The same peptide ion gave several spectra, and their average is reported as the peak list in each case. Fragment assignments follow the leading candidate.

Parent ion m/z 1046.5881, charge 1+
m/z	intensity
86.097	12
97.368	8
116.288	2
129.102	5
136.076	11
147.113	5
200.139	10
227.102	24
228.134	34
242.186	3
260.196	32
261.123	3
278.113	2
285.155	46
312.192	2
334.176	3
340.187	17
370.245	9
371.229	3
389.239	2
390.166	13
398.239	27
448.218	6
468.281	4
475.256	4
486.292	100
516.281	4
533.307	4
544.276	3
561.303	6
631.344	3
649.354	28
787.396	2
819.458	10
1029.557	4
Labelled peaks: 147.113 y1 +K; 260.196 y2 +I; 389.239 y3 +E; 486.292 y4 +P; 649.354 y5 +Y; 819.458 y7 +GI; 228.134 b2 +NI; 285.155 b3 +G; 398.239 b4 +I; 561.303 b5 +Y; 787.396 b7 +PE; 129.102 y1-H2O; 242.186 y2-H2O; 371.229 y3-H2O; 468.281 y4-H2O; 631.344 y5-H2O; 544.276 b5-NH3; 200.139 a2; 370.245 a4; 533.307 a5; 1029.557 precursor-NH3; 227.102 int. PE; 261.123 int. YP; 334.176 int. GIY; 340.187 int. PEI; 390.166 int. YPE; 86.097 immonium L/I; 136.076 immonium Y
Hits:
- NIGIYPEIK (confidence 99%)

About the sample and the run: Organism(s): Escherichia coli. Fragmentation type: HCD.